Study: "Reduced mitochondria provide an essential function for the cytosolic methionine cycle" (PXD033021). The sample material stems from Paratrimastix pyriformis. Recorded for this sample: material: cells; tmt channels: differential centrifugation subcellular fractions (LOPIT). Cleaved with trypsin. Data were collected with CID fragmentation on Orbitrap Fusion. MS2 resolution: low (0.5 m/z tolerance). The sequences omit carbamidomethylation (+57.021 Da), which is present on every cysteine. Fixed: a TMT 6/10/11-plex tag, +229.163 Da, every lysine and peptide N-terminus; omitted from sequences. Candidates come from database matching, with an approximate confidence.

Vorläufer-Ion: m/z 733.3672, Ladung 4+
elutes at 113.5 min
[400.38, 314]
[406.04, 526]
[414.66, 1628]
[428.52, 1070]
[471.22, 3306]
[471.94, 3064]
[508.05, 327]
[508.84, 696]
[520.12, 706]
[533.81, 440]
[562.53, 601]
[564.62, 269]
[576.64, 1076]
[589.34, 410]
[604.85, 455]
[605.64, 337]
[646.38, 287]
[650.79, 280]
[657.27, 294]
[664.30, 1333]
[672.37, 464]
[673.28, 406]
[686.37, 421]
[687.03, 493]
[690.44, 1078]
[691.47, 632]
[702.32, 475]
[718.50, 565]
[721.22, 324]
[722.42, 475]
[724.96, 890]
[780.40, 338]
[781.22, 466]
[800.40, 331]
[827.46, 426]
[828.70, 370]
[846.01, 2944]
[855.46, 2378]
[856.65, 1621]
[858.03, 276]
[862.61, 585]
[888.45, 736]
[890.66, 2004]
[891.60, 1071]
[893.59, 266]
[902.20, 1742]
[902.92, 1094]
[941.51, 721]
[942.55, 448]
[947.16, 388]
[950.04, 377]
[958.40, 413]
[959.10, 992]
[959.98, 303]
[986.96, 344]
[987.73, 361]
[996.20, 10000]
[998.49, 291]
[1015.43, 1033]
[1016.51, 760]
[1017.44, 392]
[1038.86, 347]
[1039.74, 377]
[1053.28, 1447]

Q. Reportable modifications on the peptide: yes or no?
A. No modification to report.

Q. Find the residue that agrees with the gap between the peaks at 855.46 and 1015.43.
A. The two peaks differ by 159.97; this matches cysteine (C) with carbamidomethylation, residue mass 160.03.

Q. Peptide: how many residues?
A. 23 residues in total.

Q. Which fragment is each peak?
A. 657.27 = y5 | 855.46 = y7 | 428.52 = y7++ | 1015.43 = y8 | 780.40 = y13++ | 890.66 = y15++ | 664.30 = y17+++ | 589.34 = b3 | 690.44 = b4 | 827.46 = b5 | 941.51 = b6 | 471.22 = b6++ | 576.64 = b8++ | 902.20 = b14++ | 691.47 = b4 iso1 | 856.65 = y7 iso1 | 942.55 = b6 iso1 | 1016.51 = y8 iso1

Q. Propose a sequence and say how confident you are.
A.
- VLFTHNPLGYTCGLLCPTNHACR (confidence 99%)